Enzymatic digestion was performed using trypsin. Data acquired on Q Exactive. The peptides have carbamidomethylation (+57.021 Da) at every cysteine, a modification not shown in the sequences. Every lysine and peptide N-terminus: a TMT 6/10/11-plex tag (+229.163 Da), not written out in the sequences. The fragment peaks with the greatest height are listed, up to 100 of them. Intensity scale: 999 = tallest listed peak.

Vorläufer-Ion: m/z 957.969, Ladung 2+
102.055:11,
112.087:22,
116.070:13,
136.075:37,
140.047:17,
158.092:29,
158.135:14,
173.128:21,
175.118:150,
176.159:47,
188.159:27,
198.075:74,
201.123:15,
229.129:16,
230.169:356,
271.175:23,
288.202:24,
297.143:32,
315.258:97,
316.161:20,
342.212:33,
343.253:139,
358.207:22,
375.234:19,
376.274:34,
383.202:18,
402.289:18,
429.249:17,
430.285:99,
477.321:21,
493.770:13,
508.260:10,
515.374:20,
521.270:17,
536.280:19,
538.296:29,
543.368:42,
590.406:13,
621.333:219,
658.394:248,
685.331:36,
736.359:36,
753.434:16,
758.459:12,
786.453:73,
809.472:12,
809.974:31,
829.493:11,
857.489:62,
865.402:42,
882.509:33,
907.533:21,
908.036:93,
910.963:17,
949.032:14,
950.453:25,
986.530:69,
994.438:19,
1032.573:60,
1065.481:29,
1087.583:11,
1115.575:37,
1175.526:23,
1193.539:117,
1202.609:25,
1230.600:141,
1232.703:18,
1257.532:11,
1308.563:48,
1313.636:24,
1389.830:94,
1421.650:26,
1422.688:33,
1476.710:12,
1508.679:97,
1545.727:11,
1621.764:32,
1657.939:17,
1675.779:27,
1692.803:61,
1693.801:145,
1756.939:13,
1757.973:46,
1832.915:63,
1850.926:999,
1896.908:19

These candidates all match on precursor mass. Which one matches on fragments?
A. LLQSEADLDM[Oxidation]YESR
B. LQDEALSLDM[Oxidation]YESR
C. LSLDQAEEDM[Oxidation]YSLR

C fits best.

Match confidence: very high
Fragment annotation: {"230.17": "whole tag", "658.39": "b4", "621.33": "y5-CH4SO", "175.12": "y1", "1230.60": "b9", "343.25": "b1", "1193.54": "y10-CH4SO", "430.29": "b2", "315.26": "a1", "1508.68": "y13-CH4SO", "786.45": "b5", "986.53": "b7", "857.49": "b6", "1308.56": "y11-CH4SO", "543.37": "b3", "865.40": "y7-CH4SO", "1115.58": "b8", "136.08": "imm Y", "736.36": "y6-CH4SO", "685.33": "y5", "1065.48": "y9-CH4SO", "158.09": "y1-NH3", "538.30": "y4", "1421.65": "y12-CH4SO", "1202.61": "a9", "288.20": "y2", "1313.64": "b10-CH4SO", "271.18": "y2-NH3", "358.21": "y3-NH3", "112.09": "imm R-NH3", "515.37": "a3", "994.44": "y8-CH4SO", "375.23": "y3", "402.29": "a2", "521.27": "y4-NH3", "758.46": "a5", "829.49": "a6", "1087.58": "a8", "102.06": "imm E", "1257.53": "y10"}